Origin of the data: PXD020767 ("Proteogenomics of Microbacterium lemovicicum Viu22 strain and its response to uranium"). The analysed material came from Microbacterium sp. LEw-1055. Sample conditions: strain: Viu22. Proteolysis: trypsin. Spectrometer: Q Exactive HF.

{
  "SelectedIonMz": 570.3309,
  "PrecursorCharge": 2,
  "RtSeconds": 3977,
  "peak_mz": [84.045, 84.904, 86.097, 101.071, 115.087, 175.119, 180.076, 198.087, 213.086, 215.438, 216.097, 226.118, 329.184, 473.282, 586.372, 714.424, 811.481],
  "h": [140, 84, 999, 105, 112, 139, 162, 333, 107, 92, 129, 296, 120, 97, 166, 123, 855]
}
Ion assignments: y1 +R (175.12), y4 +QGL (473.28), y5 +L (586.37), y6 +Q (714.42), y7 +P (811.48), b2 +QS (216.10), b3 +L (329.18), b2-18 (198.09), a1 (101.07), int(PQ) (226.12), imm Q-17 (84.05), imm L/I (86.10)
Peptide matches: {"QSLPQLQGLR": "99%"}
PTMs: none
Elemental formula: C49H86N16O15
Theoretical neutral mass: 1138.6459 Da
Precursor mass error: +1.2 ppm
Share of listed intensity explained: 86%
Cleavages seen: 6 of 9
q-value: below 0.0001
Neutral mass: 1138.647 Da